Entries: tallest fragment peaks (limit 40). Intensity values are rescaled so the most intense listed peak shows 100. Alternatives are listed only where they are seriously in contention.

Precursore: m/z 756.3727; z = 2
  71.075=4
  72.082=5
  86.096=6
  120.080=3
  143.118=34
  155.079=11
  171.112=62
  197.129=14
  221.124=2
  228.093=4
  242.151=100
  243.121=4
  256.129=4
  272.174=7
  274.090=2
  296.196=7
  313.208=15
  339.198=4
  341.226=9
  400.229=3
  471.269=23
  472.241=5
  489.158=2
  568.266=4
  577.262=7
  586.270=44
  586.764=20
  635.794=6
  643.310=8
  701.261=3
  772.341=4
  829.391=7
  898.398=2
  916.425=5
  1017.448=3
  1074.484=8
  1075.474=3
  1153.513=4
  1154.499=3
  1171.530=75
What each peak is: 72.082 [Imm-V], 86.096 [Imm-L/I], 143.118 [a2], 155.079 [PG internal], 171.112 [b2], 197.129 [VP internal], 242.151 [b3], 256.129 [PGT internal], 272.174 [y2], 341.226 [b4], 400.229 [y3], 471.269 [y4], 568.266 [y5-H2O], 577.262 [y12-H2O++], 586.270 [y12++], 586.764 [y12++ 13C], 635.794 [y13++], 643.310 [y6], 772.341 [y7], 829.391 [y8], 898.398 [y9-H2O], 916.425 [y9], 1017.448 [y10], 1074.484 [y11], 1075.474 [y11 13C], 1153.513 [y12-H2O], 1154.499 [y12-NH3], 1171.530 [y12]
Putative peptide: GIAVPGTSGEGDAQPR (0.99)
Modifications: none
Elemental formula: C62H102N20O24
Theoretical neutral mass: 1510.7376 Da
Cleavages seen: 12 of 15
Source protein: Uncharacterized protein LOC102654965 (102654965, A0A7M7IKL3)
Residues: 9-24
Species: Apis mellifera
Observed mass: 1510.731 Da
Cleavage: one end was not made by the enzyme
Order not fixed by the main ion series: G1-I2, G11-D12, P15-R16

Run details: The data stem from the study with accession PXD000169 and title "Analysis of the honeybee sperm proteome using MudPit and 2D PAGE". The sample was prepared from Apis mellifera. Conditions of this sample: material: sperm; time: adult male, 2-3 weeks after emergence; method: MudPIT, strong cation exchange then C18, Agilent QTOF. Protease used: trypsin.